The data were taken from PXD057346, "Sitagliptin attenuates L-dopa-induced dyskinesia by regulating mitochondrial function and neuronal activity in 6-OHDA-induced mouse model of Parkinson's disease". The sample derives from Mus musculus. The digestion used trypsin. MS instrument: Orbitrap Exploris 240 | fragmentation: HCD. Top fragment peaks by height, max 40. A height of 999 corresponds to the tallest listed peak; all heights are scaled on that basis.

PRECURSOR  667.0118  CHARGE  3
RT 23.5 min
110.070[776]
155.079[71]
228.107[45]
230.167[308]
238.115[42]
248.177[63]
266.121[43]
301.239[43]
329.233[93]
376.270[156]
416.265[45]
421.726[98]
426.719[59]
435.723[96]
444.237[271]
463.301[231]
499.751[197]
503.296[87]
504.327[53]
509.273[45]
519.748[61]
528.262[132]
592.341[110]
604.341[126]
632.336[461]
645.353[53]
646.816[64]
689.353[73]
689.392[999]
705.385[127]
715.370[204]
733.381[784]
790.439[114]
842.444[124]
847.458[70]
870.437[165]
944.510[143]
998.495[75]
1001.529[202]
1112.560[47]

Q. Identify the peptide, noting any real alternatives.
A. (tmt)-VSSETHQGPGTPESK(tmt)
Probability correct: 99%

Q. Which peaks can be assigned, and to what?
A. 689.392: y4, 733.381: b5, 110.070: imm. H, 632.336: b4, 230.167: tag ion, 463.301: y2, 715.370: b5-H2O, 1001.529: y8, 499.751: b7(2+), 870.437: b6, 376.270: y1, 944.510: y7, 528.262: b8(2+), 705.385: a5, 604.341: a4, 842.444: a6, 790.439: y5, 592.341: y3, 435.723: b6(2+), 329.233: b1, 503.296: b3, 998.495: b7, 155.079: internal GP, 847.458: y6, 646.816: b11-H2O(2+), 519.748: b8-NH3(2+), 426.719: b6-H2O(2+), 1112.560: y9-NH3, 416.265: b2, 301.239: a1, 266.121: internal HQ

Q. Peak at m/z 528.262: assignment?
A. m/z 528.262 represents b8(2+), namely the first 8 residues (VSSETHQG), charge 2+.

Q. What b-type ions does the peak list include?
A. b1, b2, b3, b4, b5, b6, b7 and b8.

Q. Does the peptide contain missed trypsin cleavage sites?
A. Zero.

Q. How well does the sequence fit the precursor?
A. Expected m/z 667.0214; deviation -14.4 ppm.